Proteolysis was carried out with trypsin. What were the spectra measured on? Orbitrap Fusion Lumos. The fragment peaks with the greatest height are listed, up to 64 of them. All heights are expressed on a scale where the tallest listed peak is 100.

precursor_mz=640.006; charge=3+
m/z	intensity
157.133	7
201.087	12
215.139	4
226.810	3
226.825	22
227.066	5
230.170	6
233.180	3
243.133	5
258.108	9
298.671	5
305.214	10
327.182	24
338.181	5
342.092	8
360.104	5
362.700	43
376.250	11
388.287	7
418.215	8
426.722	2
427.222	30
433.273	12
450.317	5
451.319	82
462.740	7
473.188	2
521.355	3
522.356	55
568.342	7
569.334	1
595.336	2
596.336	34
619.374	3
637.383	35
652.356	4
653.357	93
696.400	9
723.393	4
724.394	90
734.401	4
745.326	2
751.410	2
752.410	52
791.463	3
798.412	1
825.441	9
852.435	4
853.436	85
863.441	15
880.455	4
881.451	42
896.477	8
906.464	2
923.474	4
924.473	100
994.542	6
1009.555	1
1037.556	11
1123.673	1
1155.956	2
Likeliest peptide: (+304.21)-AGYGAEAIEDDAK(+304.21)
Posterior probability: 0.99
Molecular formula: C71[13C]14H134N16[15N]4O29 | Monoisotopic mass: 1916.9977 Da | Cleavages seen: 12 of 12 | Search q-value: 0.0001 | Residues whose order the peaks leave open: none
Fragment annotation: y1 451.32, y2 522.36, y3 637.38, y4 752.41, y5 881.45, y6 994.54, b1 376.25, b2 433.27, b3 596.34, b4 653.36, b5 724.39, b6 853.44, b7 924.47, b8 1037.56, y3-H2O 619.37, y4-H2O 734.40, y5-H2O 863.44, b7-H2O 906.46, a3 568.34, a5 696.40, a6 825.44, a7 896.48, a8 1009.56, internal-AE 201.09, internal-IE-CO 215.14, internal-IE 243.13, internal-GAE 258.11, internal-EDD-H2O 342.09, internal-EDD 360.10, internal-IEDD 473.19, whole tag 305.21